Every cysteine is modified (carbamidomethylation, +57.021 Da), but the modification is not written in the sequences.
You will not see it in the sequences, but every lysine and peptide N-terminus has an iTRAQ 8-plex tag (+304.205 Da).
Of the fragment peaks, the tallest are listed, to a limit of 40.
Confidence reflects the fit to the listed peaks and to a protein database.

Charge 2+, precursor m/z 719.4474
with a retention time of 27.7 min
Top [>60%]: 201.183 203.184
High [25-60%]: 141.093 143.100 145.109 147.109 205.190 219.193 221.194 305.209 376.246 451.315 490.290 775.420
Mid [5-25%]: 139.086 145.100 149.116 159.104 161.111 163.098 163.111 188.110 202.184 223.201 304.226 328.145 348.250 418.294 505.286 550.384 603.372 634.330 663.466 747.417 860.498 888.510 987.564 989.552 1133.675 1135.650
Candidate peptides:
  ANLGDLVK	0.99
Monoisotopic mass: 1436.8812 Da
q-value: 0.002
Protein: Phasin family protein (MAE_39750, B0JQS8)
Location: 2-9
Organism: Microcystis aeruginosa
Order not fixed by the main ion series: G4-D5
Fragment matches:
  305.209 cleaved tag
  348.250 a1
  376.246 b1
  451.315 y1
  490.290 b2
  550.384 y2
  603.372 b3
  663.466 y3
  775.420 b5
  888.510 b6
  987.564 b7

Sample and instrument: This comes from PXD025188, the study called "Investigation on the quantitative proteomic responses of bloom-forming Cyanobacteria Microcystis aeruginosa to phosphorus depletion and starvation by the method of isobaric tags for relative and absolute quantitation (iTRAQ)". Material from Microcystis aeruginosa was analysed. The sample: strain: FACHB-905; material: cells; medium: BG-11 with varied phosphorus; time: 7 days; mixed conditions: phosphorus 5.4 mg/L (2 replicates), 0.054 mg/L (3 replicates), 0 mg/L (3 replicates); fraction: SCX fraction 8. Enzyme used for proteolysis: trypsin. Note that the data were acquired on Q Exactive HF with HCD fragmentation.